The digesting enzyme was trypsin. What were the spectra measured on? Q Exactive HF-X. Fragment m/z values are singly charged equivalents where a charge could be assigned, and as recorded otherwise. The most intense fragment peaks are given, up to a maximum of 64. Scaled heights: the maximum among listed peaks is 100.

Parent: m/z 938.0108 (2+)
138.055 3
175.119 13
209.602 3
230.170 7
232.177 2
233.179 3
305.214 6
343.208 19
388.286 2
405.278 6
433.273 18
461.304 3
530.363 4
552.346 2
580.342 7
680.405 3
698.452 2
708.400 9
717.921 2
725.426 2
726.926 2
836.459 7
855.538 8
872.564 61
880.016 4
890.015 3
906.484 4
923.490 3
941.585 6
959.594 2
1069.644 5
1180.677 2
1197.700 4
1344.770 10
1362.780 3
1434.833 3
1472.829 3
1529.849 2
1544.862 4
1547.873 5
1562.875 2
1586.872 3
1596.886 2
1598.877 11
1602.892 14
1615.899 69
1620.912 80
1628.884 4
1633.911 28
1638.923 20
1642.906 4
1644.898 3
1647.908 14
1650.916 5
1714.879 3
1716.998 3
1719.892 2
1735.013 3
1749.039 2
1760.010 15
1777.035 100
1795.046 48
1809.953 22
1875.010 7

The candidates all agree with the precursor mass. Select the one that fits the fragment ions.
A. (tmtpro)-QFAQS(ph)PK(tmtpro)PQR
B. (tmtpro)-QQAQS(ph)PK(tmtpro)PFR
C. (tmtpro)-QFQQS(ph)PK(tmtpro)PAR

C; (tmtpro)-QFQQS(ph)PK(tmtpro)PAR.

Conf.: very high
Peak labels:
| m/z | ion |
|---|---|
| 175.119 | y1 +R |
| 343.208 | y3 +PA |
| 872.564 | y5 +PK(tmtpro) |
| 433.273 | b1 +(tmtpro)-Q |
| 580.342 | b2 +F |
| 708.400 | b3 +Q |
| 836.459 | b4 +Q |
| 855.538 | y5-NH3 |
| 941.585 | y6-H3PO4 |
| 1069.644 | y7-H3PO4 |
| 1197.700 | y8-H3PO4 |
| 1344.770 | y9-H3PO4 |
| 1434.833 | b7-H3PO4 |
| 717.921 | b7-H3PO4++ |
| 405.278 | a1 |
| 552.346 | a2 |
| 680.405 | a3 |
| 1875.010 | precursor |
| 698.452 | internal PK(tmtpro)PA |
| 305.214 | cleaved tag |